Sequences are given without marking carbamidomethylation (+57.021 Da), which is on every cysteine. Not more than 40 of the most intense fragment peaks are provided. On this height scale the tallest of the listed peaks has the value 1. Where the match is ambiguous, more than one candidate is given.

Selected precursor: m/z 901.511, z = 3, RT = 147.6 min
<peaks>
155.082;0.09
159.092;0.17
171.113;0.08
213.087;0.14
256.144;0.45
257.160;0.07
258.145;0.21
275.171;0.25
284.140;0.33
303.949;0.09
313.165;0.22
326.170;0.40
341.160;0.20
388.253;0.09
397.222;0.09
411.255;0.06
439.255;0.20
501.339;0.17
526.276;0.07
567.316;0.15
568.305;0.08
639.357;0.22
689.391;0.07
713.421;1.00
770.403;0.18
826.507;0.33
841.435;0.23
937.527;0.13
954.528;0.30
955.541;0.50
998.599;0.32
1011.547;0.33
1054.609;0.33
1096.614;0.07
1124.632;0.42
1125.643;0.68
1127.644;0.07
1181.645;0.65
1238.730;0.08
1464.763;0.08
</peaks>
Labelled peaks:
mz,ion
155.082,int(GP)
159.092,imm W
171.113,int(GL)
213.087,int(PD)
256.144,int(PW-28)
257.160,y2-18
258.145,y2-17
275.171,y2
284.140,int(PW)
326.170,int(IPD)
341.160,int(GPW)
388.253,y3
397.222,int(PWL)
439.255,int(VEIP)
501.339,y4
526.276,b5
639.357,b6
713.421,y6
770.403,b7
826.507,y7
841.435,b8
937.527,y8-18
954.528,b9
955.541,y8
1011.547,b10
1054.609,y9
1124.632,b11
1125.643,y10
1181.645,b12
1238.730,y11
1464.763,b14
Proposed peptides:
1. FGLAHLMALGLGPWLAVEIPDLIQK 99%
Molecular formula: C129H204N30O31S | Calculated monoisotopic mass: 2701.5030 Da | Intensity explained: 88% | Bond coverage: 17 of 24 | Neutral mass: 2701.511 Da

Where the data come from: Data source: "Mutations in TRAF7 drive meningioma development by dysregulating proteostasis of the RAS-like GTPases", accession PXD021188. Sample source (organism): Homo sapiens. Sample details: material: primary meningeal cells; extract: tryptic digest, total proteome. Enzymatic digestion was performed using trypsin. Instrument used: Q Exactive HF.